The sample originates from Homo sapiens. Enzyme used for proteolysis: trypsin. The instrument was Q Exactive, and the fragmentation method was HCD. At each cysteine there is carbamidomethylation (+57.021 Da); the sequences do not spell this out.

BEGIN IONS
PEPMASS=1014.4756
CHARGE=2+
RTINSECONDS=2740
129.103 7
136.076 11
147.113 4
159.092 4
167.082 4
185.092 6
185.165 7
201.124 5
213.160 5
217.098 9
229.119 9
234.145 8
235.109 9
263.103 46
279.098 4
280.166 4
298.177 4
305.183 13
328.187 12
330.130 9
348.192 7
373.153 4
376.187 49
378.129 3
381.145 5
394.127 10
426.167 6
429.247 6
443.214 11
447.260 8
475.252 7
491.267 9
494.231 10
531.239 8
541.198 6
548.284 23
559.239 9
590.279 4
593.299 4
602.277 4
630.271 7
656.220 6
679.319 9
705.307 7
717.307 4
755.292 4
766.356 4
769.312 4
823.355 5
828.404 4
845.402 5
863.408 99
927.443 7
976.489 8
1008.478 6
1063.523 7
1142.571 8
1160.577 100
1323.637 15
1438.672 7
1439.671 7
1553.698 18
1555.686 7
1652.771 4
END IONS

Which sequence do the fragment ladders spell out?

Since the precursor at m/z 1014.4756 has charge 2+, its neutral mass is 2026.937 Da.

y series, read from the C-terminus, starting from water plus a proton (19.018):
y1 147.113: +128.095 = K
y2 234.145: +87.032 = S
y3 305.183: +71.038 = A
y4 491.267: +186.084 = W
y5 548.284: +57.017 = G
y6 679.319: +131.035 = M
y7 766.356: +87.037 = S
y8 863.408: +97.052 = P
y9 976.489: +113.081 = L/I
y10 1063.523: +87.034 = S
y11 1160.577: +97.054 = P
y12 1323.637: +163.060 = Y
y13 1438.672: +115.035 = D
y14 1553.698: +115.026 = D
y15 1652.771: +99.073 = V
From the final y ion to the whole peptide (MH+): 375.17 = an unread stretch

From a start of one proton (1.007), the b ions read from the N-terminal end:
b2 263.103: +262.096 = a gap, perhaps D + F, or M + M
b3 376.187: +113.084 = L/I
b4 475.252: +99.065 = V
b5 590.279: +115.027 = D
b6 705.307: +115.028 = D

Combined: [gap 262.096]LVDDYPSLPSMGWASK. These steps give only the mass of each gap. I and L are not distinguished.

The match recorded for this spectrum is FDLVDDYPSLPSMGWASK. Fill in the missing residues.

FD weighs 262.095, for the gap of 262.096.
The whole peptide comes to 2026.935 Da, against 2026.937 measured.

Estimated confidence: high, 99%
Peak labels: 129.103 = y1-H2O, 136.076 = imm. Y, 147.113 = y1, 159.092 = imm. W, 167.082 = internal PS-H2O, 185.092 = internal PS, 185.165 = internal LV-CO, 201.124 = internal SL, 213.160 = internal LV, 229.119 = internal DL, 234.145 = y2, 235.109 = a2, 263.103 = b2, 279.098 = internal DY, 280.166 = internal PSL-H2O, 298.177 = internal PSL, 305.183 = y3, 328.187 = internal DLV, 330.130 = internal VDD, 348.192 = a3, 373.153 = internal PSMG, 376.187 = b3, 394.127 = internal DDY, 443.214 = internal DLVD, 447.260 = a4, 475.252 = b4, 491.267 = y4, 548.284 = y5, 590.279 = b5, 630.271 = internal PSMGWA, 679.319 = y6, 705.307 = b6, 766.356 = y7, 845.402 = y8-H2O, 863.408 = y8, 976.489 = y9, 1063.523 = y10, 1142.571 = y11-H2O, 1160.577 = y11, 1323.637 = y12, 1438.672 = y13, 1439.671 = y13 isotope, 1553.698 = y14, 1652.771 = y15